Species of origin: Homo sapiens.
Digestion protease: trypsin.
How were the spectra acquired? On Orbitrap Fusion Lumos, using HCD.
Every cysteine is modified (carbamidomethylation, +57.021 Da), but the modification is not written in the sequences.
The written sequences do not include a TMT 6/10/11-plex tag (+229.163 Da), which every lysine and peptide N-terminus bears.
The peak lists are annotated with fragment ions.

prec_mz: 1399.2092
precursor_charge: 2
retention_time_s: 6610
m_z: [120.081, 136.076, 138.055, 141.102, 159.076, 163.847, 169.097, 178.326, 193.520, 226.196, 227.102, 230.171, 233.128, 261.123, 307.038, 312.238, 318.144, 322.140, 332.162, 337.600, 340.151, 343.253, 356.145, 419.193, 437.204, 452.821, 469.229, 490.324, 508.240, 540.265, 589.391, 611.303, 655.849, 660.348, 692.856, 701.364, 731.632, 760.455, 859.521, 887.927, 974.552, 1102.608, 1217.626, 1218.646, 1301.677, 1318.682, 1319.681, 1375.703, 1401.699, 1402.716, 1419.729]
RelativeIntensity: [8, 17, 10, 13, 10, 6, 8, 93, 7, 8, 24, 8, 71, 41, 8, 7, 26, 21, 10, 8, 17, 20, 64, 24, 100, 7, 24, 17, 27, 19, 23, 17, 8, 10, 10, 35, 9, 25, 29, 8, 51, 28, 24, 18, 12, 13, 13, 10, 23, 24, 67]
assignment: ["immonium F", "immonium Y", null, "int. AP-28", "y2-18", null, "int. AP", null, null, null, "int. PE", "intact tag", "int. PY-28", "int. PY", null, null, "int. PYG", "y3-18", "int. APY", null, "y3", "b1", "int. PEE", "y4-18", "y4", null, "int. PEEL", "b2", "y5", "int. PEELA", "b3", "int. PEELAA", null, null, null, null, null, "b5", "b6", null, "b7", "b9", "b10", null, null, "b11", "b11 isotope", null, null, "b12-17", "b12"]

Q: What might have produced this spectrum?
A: IFVGNVDGADTTPEELAALFAPYGT
Certainty: 0.99

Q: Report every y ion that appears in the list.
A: y3, y4 and y5.